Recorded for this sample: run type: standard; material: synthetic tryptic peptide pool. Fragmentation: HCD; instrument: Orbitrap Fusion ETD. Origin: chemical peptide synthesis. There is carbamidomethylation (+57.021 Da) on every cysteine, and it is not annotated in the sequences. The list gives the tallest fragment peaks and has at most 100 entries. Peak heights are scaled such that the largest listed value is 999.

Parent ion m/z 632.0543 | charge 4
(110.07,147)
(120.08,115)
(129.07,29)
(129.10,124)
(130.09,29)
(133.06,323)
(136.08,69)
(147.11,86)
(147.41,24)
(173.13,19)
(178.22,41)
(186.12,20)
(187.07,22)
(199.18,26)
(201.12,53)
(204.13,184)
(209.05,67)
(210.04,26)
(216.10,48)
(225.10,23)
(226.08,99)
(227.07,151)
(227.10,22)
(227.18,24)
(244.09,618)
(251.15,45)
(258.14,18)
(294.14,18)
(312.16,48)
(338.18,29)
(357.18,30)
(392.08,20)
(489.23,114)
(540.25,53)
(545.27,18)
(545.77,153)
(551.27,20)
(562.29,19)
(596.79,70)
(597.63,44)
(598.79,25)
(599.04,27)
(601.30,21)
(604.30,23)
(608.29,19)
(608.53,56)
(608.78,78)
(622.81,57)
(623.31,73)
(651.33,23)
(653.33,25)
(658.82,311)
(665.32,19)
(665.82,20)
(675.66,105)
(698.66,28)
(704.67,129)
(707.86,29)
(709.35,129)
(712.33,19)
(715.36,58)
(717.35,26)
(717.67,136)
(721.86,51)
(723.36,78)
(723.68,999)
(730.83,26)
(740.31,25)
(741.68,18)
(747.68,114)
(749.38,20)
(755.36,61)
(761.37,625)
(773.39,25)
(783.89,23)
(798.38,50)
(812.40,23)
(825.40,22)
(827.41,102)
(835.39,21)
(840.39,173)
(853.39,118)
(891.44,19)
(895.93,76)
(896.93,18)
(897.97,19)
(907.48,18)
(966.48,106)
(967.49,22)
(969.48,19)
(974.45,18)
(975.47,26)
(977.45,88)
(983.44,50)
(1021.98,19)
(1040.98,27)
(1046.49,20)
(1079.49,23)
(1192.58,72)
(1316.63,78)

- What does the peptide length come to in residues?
  Length: 22 residues.

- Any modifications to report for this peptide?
  No, none.

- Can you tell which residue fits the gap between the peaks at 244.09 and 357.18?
  The gap amounts to 113.09; the matching residue is leucine or isoleucine (L/I) at residue mass 113.08.

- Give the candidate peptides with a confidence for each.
  DQLGSSFHSHLPELHMFQTEGK (99%)

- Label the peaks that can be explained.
  * 147.11 = y1
* 204.13 = y2
* 562.29 = y5
* 709.35 = y6
* 840.39 = y7
* 977.45 = y8
* 489.23 = y8++
* 545.77 = y9++
* 1316.63 = y11
* 658.82 = y11++
* 715.36 = y12++
* 783.89 = y13++
* 827.41 = y14++
* 895.93 = y15++
* 597.63 = y15+++
* 675.66 = y17+++
* 704.67 = y18+++
* 723.68 = y19+++
* 761.37 = y20+++
* 244.09 = b2
* 357.18 = b3
* 1046.49 = b18++
* 129.10 = y1-H2O
* 130.09 = y1-NH3
* 186.12 = y2-H2O
* 226.08 = b2-H2O
* 227.07 = b2-NH3
* 216.10 = a2
* 187.07 = int(EG)
* 225.10 = int(HS)
* 227.10 = int(PE)
* 251.15 = int(HL)
* 258.14 = int(LGS)
* 338.18 = int(SHL)
* 608.29 = int(PELHM)
* 755.36 = int(PELHMF)
* 110.07 = imm. H
* 120.08 = imm. F

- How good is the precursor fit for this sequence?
  From the calculated m/z, 632.0524, an error of +3.0 ppm follows.

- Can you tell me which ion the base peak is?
  At m/z 723.68: y19+++, corresponding to the last 19 residues (GSSFHSHLPELHMFQTEGK), charge 3+.

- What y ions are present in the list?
  y1, y2, y5, y6, y7, y8, y9, y11, y12, y13, y14, y15, y17, y18, y19 and y20.